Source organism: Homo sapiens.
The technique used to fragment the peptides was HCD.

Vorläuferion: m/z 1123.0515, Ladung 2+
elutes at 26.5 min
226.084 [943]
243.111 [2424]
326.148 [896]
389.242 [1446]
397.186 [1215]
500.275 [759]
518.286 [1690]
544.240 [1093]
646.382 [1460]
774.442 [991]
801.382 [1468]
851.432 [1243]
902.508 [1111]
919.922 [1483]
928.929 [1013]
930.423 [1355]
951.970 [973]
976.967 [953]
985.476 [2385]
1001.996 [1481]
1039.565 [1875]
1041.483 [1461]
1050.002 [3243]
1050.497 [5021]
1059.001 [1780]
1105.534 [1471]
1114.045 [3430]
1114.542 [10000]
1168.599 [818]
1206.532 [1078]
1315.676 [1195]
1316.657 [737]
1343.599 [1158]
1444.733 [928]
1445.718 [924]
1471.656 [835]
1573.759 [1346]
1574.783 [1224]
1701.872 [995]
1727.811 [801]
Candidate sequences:
1. (carb)-LEEEQEEKKRQEEELQK (tentative, 55%)
Observed mass: 2244.088 Da
Assignments: y4-NH3 500.275, y13 2+ 851.432, b15-H2O 2+ 976.967, b16-NH3 2+ 1041.483, b16 2+ 1050.002, b16 2+ 13C 1050.497, prec-H2O 2+ 1114.045, prec-NH3 2+ 1114.542, y13 1701.872